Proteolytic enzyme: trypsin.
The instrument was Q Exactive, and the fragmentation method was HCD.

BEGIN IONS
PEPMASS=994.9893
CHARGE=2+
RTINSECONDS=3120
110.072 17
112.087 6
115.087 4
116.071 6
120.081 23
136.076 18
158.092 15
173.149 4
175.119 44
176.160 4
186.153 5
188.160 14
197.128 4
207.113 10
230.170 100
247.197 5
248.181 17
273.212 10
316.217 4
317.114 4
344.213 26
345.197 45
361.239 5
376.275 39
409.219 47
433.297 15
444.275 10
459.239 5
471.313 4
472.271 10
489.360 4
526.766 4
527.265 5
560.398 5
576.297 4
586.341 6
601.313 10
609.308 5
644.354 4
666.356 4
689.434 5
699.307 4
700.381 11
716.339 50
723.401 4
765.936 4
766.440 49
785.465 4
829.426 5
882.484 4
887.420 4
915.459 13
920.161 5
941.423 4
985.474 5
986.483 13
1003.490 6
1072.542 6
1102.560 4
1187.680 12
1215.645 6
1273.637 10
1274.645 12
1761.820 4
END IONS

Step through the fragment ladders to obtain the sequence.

Taking the precursor at m/z 994.9893 with its charge of 2+, we get a neutral mass of 1987.964 Da.

y ions: C-terminus first, starting mass water plus a proton (19.018):
y1 175.119: +156.101 = R
y3 409.219: +234.100 = a gap, perhaps A + Y, or F + S, or H + P
y? 887.420: +478.201 = a stretch that the mass alone does not identify
y? 1273.637: +386.217 = a stretch that the mass alone does not identify
Remainder from the last y ion to MH+: 715.33 = a stretch that the mass alone does not identify

b-ion series, N-terminus onward, starting at 1.007 (a proton):
b1 344.213: +343.206 = N with the terminal +229.16
b2 472.271: +128.058 = Q
b3 601.313: +129.042 = E
b4 716.339: +115.026 = tentatively D
b5 829.426: +113.087 = L/I
b7 1003.490: +174.064 = tentatively S + S
b8 1102.560: +99.070 = V
b9 1215.645: +113.085 = L/I

Joining the ladders at b 1215.645 and y 409.219: 365.11 = a stretch that the mass alone does not identify

Result: (+229.16)-NQE{115.026}L{174.064}VL{365.11}{234.100}R, incomplete where a mass is shown. Read L as L or I.

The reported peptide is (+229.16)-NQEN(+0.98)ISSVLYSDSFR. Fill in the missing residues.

115.026: N(+0.98), 115.027 by calculation
174.064: SS, 174.064 by calculation
365.11: YSD, 365.122 by calculation
234.100: SF, 234.100 by calculation
Whole peptide: calculated 1987.969 Da, measured 1987.964.

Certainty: 99%
Peak identities: 112.087 is R-NH3 immonium, 120.081 is F immonium, 136.076 is Y immonium, 158.092 is y1-NH3, 175.119 is y1, 230.170 is intact tag, 316.217 is a1, 344.213 is b1, 409.219 is y3, 444.275 is a2, 472.271 is b2, 601.313 is b3, 699.307 is b4-NH3, 716.339 is b4, 829.426 is b5, 887.420 is y7, 985.474 is b7-H2O, 1003.490 is b7, 1102.560 is b8, 1215.645 is b9, 1273.637 is y11, 1274.645 is y11 M+1